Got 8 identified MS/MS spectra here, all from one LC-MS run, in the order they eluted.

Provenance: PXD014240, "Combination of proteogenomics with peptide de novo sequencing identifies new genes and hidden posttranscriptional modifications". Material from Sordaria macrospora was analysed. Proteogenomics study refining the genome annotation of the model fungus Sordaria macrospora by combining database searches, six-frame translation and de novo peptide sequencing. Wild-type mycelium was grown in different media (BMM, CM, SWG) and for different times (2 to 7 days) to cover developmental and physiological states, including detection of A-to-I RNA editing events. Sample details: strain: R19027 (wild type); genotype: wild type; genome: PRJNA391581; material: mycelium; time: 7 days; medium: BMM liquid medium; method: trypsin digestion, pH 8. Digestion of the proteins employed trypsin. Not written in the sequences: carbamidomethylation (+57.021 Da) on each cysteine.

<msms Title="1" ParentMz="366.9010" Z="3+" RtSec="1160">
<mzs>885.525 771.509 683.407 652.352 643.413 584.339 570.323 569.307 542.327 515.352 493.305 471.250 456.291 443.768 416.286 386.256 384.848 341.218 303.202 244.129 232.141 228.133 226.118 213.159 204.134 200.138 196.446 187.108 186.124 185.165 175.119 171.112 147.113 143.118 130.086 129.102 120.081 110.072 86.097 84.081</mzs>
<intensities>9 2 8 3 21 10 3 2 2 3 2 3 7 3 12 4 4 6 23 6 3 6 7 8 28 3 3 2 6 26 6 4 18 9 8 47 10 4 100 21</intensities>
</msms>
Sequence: LVDKGAVIVGK
Estimated probability: 0.99
Other possibilities: nothing close
Formula: C50H91N13O14 | Bonds covered: 9 of 10 | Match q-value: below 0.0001 | Precursor neutral mass: 1097.681 Da
Peak annotations:
ion	m/z
y1	147.113
y2	204.134
y3	303.202
y4	416.286
y5	515.352
y7	643.413
y8	771.509
y8(2+)	386.256
y9(2+)	443.768
y10(2+)	493.305
b2	213.159
b6	584.339
b7	683.407
y1-H2O	129.102
y1-NH3	130.086
y2-H2O	186.124
y2-NH3	187.108
a2	185.165
int(AV-CO)	143.118
int(AV)	171.112
int(GAV)	228.133
int(DK)	244.129
int(GAVI)	341.218
imm K-NH3	84.081
imm L/I	86.097

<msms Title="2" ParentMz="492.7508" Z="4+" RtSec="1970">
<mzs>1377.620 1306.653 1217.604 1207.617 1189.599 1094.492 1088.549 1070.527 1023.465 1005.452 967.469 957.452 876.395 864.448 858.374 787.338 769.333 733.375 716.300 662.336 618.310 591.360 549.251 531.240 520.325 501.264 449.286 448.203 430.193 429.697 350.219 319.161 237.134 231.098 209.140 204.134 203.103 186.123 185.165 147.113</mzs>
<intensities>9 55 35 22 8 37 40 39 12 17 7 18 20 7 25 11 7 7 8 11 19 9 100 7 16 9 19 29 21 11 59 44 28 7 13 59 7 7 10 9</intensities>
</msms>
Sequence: IVHVAAGTDHSFAITEDGK
Estimated probability: 0.99
Other possibilities: nothing close
Formula: C86H134N24O29 | Bonds covered: 14 of 18 | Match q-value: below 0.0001 | Precursor neutral mass: 1966.974 Da
Peak annotations:
ion	m/z
y1	147.113
y2	204.134
y3	319.161
y4	448.203
y5	549.251
y6	662.336
y7	733.375
y9	967.469
y13	1377.620
b3	350.219
b4	449.286
b5	520.325
b6	591.360
b9	864.448
b10(2+)	501.264
b11	1088.549
b12(2+)	618.310
b13	1306.653
y2-H2O	186.123
y4-H2O	430.193
y5-H2O	531.240
b11-H2O	1070.527
b12-H2O	1217.604
a2	185.165
int(TE-CO)	203.103
int(VH-CO)	209.140
int(TE)	231.098
int(VH)	237.134

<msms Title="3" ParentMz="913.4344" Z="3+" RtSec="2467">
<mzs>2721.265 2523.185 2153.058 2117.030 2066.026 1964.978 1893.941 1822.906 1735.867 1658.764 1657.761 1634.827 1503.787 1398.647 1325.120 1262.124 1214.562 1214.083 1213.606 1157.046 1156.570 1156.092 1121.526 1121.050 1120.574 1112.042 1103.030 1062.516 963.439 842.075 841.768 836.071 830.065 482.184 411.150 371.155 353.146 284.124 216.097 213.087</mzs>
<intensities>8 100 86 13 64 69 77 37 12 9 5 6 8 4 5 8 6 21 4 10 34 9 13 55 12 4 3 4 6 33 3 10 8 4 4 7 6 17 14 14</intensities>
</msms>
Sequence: TNPDASSTAASTMASAASSSATTLPQRR
Estimated probability: 0.90
Other possibilities: nothing close
Formula: C108H184N36O45S | Bonds covered: 9 of 27 | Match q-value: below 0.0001 | Precursor neutral mass: 2737.281 Da
Peak annotations:
ion	m/z
y15	1503.787
y16	1634.827
y17	1735.867
y18	1822.906
y19	1893.941
y20	1964.978
y21	2066.026
y22	2153.058
y26	2523.185
b2	216.097
y23-NH3(2+)	1112.042
b4-NH3	411.150
b5-NH3	482.184
int(PD)	213.087
int(PDA)	284.124
int(PDAS)	371.155

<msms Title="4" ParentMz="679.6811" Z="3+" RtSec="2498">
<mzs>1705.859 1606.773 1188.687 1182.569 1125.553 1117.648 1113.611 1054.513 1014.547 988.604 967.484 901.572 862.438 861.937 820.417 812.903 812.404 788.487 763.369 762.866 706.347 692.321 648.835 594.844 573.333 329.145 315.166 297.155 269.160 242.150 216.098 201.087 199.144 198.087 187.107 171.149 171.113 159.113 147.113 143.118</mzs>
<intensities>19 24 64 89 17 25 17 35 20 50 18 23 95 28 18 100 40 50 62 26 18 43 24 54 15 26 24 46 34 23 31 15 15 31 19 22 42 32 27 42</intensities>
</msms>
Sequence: GASVVVNDLGASFKGEGNSTK
Estimated probability: 0.99
Other possibilities: nothing close
Formula: C86H141N25O32 | Bonds covered: 11 of 20 | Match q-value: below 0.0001 | Precursor neutral mass: 2036.021 Da
Peak annotations:
ion	m/z
y1	147.113
y7	692.321
y8	820.417
y9	967.484
y10	1054.513
y11	1125.553
y12	1182.569
y15(2+)	762.866
y16(2+)	812.404
y17(2+)	861.937
b3	216.098
b4	315.166
y16-NH3	1606.773
b3-H2O	198.087
b4-H2O	297.155
int(LGA)	242.150
int(VND)	329.145

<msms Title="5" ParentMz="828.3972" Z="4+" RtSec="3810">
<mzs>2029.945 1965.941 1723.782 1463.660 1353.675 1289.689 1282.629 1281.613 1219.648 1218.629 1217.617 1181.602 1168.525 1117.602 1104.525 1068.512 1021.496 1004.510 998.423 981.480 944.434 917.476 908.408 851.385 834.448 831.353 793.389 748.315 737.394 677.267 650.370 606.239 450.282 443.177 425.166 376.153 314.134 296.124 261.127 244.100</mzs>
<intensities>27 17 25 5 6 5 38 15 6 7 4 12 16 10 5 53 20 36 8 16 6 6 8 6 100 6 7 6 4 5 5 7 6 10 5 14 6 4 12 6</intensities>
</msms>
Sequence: LM(+15.99)DIDQEHLGIPDTEYAATISM(+15.99)PSAEFKR
Estimated probability: 0.99
Other possibilities: nothing close
Formula: C143H224N36O50S2 | Bonds covered: 13 of 28 | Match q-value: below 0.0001 | Precursor neutral mass: 3309.560 Da
Peak annotations:
ion	m/z
y3	450.282
y6	737.394
y7	834.448
y8	981.480
y9	1068.512
y10	1181.602
y12	1353.675
y18	2029.945
b2	261.127
b3	376.153
b8	998.423
b10	1168.525
b11	1281.613
b15	1723.782
y9-CH4SO	1004.510
y10-CH4SO	1117.602
y12-CH4SO	1289.689
y18-CH4SO	1965.941
b10-CH4SO	1104.525
b11-CH4SO	1217.617
int(PDT-H2O)	296.124
int(PDT)	314.134
int(PDTE)	443.177
int(PDTEY)	606.239

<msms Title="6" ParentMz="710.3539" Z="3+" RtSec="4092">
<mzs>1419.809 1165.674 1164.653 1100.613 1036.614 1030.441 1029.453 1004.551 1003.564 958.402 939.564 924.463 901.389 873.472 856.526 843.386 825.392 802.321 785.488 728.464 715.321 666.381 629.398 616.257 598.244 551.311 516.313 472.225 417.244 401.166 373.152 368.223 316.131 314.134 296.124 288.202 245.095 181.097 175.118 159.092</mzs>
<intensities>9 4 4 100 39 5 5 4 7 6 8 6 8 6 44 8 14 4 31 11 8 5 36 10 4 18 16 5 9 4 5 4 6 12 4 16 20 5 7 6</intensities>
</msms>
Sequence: ADPTDSSQVGAPM(+15.99)AGVLVELR
Estimated probability: 0.99
Other possibilities: nothing close
Formula: C89H149N25O33S | Bonds covered: 13 of 20 | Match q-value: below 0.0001 | Precursor neutral mass: 2128.040 Da
Peak annotations:
ion	m/z
y1	175.118
y2	288.202
y3	417.244
y4	516.313
y5	629.398
y6	728.464
y7	785.488
y8	856.526
y9	1003.564
y10	1100.613
b8	802.321
b9	901.389
b10	958.402
b11	1029.453
y9-CH4SO	939.564
y10-CH4SO	1036.614
int(PM(+15.99))	245.095
int(DPT-H2O)	296.124
int(DPT)	314.134
int(APM(+15.99))	316.131
int(GAPM(+15.99))	373.152
int(PTDS)	401.166
int(PM(+15.99)AGV)	472.225
int(PTDSSQ)	616.257

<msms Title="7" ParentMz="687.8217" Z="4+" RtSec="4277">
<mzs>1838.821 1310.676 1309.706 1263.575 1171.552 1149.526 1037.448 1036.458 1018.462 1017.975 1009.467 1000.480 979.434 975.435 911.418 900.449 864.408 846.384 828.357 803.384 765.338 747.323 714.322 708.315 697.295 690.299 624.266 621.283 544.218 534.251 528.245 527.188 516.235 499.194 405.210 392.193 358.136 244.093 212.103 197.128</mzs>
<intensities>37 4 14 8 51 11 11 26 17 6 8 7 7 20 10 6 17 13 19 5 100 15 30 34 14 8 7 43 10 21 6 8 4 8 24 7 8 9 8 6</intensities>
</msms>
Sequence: AVQDNWPVFGFSHNLGDVGSSETER
Estimated probability: 0.99
Other possibilities: nothing close
Formula: C120H174N34O41 | Bonds covered: 14 of 24 | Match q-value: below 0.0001 | Precursor neutral mass: 2747.258 Da
Peak annotations:
ion	m/z
y3	405.210
y4	534.251
y5	621.283
y6	708.315
y7	765.338
y8	864.408
y9	979.434
y10	1036.458
y11	1149.526
y12	1263.575
y16(2+)	846.384
y17	1838.821
y19(2+)	1017.975
b5	528.245
b6	714.322
y4-H2O	516.235
y6-H2O	690.299
y7-H2O	747.323
y10-H2O	1018.462
y17-NH3(2+)	911.418
y19-NH3(2+)	1009.467
b6-NH3	697.295
int(PV)	197.128
int(QD)	244.093
int(QDN)	358.136
int(QDNW)	544.218

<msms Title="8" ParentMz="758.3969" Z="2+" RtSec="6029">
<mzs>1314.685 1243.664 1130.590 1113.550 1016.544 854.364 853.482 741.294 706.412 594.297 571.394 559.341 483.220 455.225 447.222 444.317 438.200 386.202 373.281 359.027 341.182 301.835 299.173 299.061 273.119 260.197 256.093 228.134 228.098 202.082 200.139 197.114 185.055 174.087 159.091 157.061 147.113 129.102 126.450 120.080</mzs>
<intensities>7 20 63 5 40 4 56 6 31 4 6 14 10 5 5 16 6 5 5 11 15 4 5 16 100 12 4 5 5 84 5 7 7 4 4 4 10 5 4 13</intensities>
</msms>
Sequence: SNALNYFFDALLK
Estimated probability: 0.99
Other possibilities: nothing close
Formula: C72H106N16O20 | Bonds covered: 11 of 12 | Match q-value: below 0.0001 | Precursor neutral mass: 1514.779 Da
Peak annotations:
ion	m/z
y1	147.113
y2	260.197
y3	373.281
y4	444.317
y5	559.341
y6	706.412
y7	853.482
y8	1016.544
y9	1130.590
y10	1243.664
b2	202.082
b3	273.119
b4	386.202
y1-H2O	129.102
y9-NH3	1113.550
b2-NH3	185.055
b3-NH3	256.093
b5-NH3	483.220
a2	174.087
int(LN-CO)	200.139
int(LN)	228.134
int(NAL)	299.173
int(FDAL)	447.222
imm F	120.080